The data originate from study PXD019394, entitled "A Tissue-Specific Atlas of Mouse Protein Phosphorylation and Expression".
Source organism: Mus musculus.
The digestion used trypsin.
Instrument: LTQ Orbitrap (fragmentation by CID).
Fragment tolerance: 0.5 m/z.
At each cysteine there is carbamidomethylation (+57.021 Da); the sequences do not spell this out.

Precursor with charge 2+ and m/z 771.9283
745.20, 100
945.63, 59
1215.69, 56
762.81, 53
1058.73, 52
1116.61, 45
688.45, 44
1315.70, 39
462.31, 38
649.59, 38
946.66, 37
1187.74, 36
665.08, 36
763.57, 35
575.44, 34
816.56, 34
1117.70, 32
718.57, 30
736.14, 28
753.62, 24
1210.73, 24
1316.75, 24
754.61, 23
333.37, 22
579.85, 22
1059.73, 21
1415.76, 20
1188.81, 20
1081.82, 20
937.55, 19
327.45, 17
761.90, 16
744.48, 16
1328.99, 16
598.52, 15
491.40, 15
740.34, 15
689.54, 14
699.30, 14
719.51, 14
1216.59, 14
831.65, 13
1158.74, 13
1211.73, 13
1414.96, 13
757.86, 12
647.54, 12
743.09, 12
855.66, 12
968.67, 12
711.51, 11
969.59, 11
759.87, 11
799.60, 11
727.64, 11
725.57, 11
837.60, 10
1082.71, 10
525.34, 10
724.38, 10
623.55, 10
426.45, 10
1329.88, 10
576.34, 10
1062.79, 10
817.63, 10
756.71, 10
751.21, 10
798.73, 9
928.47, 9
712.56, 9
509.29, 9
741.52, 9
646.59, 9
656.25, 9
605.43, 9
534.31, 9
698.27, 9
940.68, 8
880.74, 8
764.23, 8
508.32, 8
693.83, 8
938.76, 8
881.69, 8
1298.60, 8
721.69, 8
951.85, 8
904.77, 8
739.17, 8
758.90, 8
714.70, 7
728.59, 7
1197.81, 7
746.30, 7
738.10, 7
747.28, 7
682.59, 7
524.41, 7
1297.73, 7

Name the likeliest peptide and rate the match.
1. KVQELEQLIESAR | firm

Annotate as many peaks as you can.
333.37 (y3+ +SAR) | 462.31 (y4+ +E) | 575.44 (y5+ +I) | 688.45 (y6+ +L) | 816.56 (y7+ +Q) | 945.63 (y8+ +E) | 1058.73 (y9+ +L) | 1187.74 (y10+ +E) | 1315.70 (y11+ +Q) | 1414.96 (y12+ +V) | 598.52 (b5+) | 727.64 (b6+ +E) | 855.66 (b7+ +Q) | 968.67 (b8+ +L) | 1081.82 (b9+ +I) | 1210.73 (b10+ +E) | 837.60 (b7-H2O+) | 940.68 (a8+) | 649.59 (b11++ or y11-H2O++) | 762.81 (prec-H2O++) | 576.34 (y5+ iso1) | 689.54 (y6+ iso1) | 817.63 (y7+ iso1) | 946.66 (y8+ iso1) | 1059.73 (y9+ iso1) | 1082.71 (b9+ iso1) | 1188.81 (y10+ iso1) | 1211.73 (b10+ iso1) | 1316.75 (y11+ iso1)

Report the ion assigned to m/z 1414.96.
At m/z 1414.96: y12+, corresponding to the last 12 residues (VQELEQLIESAR), charge 1+.

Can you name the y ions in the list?
y3, y4, y5, y6, y7, y8, y9, y10, y11 and y12.

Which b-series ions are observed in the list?
b5, b6, b7, b8, b9 and b10.

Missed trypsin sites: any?
1 altogether: after K1.